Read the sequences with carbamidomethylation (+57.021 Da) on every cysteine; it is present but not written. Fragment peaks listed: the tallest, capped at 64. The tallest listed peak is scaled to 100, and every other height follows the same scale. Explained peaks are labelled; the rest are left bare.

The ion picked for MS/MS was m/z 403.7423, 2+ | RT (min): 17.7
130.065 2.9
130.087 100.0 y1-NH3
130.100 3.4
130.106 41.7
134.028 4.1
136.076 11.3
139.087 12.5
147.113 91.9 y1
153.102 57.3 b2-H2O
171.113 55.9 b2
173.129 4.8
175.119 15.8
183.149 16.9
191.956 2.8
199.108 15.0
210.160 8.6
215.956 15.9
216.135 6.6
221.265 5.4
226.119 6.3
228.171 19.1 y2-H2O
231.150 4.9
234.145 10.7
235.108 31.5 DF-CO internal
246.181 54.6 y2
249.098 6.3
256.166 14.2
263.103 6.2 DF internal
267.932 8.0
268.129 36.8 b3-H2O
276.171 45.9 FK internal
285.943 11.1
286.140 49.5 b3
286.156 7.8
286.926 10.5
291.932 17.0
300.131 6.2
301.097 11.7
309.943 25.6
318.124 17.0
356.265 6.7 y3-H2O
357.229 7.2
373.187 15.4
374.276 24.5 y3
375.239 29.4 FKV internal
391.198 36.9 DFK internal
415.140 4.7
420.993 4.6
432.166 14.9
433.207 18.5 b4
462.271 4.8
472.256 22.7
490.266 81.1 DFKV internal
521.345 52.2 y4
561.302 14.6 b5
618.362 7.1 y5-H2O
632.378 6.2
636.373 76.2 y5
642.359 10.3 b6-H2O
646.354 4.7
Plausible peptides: {"GIDFKVK": "98%"}
Calculated mass: 805.4698 Da | Error: +0.3 ppm | Cleavages seen: 5 of 6 | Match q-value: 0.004 | Observed mass: 805.470 Da | Specificity: one end was not made by the enzyme | Residues whose order the peaks leave open: G1-I2

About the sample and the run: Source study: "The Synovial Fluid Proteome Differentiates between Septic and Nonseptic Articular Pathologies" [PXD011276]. The sample material stems from Equus caballus. Peptides were generated by digestion with trypsin. Measured on Q Exactive.